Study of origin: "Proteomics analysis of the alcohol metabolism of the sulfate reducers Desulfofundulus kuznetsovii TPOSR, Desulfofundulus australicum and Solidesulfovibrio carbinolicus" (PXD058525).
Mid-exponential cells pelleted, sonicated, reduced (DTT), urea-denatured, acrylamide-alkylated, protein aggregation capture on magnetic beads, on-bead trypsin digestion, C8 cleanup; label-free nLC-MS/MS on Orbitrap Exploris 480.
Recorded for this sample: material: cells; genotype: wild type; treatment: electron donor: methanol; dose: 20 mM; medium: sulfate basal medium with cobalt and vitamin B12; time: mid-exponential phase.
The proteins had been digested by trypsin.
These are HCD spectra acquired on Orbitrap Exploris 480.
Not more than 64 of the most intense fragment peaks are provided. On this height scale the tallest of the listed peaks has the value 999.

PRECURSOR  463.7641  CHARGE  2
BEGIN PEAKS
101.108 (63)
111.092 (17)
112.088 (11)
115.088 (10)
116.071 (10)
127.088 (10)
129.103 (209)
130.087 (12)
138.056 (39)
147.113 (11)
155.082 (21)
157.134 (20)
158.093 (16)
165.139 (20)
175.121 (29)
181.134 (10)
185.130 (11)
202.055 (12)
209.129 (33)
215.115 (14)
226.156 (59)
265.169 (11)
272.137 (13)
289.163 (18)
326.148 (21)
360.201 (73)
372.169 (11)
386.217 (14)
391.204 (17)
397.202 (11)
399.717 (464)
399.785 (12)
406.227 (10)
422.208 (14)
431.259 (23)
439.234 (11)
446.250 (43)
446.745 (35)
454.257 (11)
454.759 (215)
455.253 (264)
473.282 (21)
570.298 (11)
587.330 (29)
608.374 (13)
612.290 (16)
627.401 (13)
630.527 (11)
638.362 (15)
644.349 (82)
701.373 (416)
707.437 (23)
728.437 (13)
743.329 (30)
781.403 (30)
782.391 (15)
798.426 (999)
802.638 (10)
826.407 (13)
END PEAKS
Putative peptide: KPGGNLAGGR
Confidence: 99%
Close rivals: nothing close
PTMs: none; Molecular formula: C38H67N15O12; Precursor mass error: +4.6 ppm; Bonds covered: 8 of 9; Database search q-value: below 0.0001; Source protein: Uncharacterized protein (C3Y92_20560, A0A4P6HQR3); Protein positions: 141-150
Fragment annotation:
ion	m/z
y1	175.121
y3	289.163
y4	360.201
y5	473.282
y6	587.330
y7	644.349
y8	701.373
y9	798.426
y9^2	399.717
b2	226.156
b7	638.362
y1-NH3	158.093
y2-NH3	215.115
y3-NH3	272.137
y6-NH3	570.298
y9-NH3	781.403
y9-NH3^2	391.204
b2-NH3	209.129
b3-H2O	265.169
a1	101.108
p-H2O^2	454.759
p-NH3^2	455.253
internal PG-CO	127.088
internal PG	155.082
internal LA-CO	157.134
internal LA	185.130
internal PGGN	326.148
internal PGGNL	439.234
R-NH3 immonium	112.088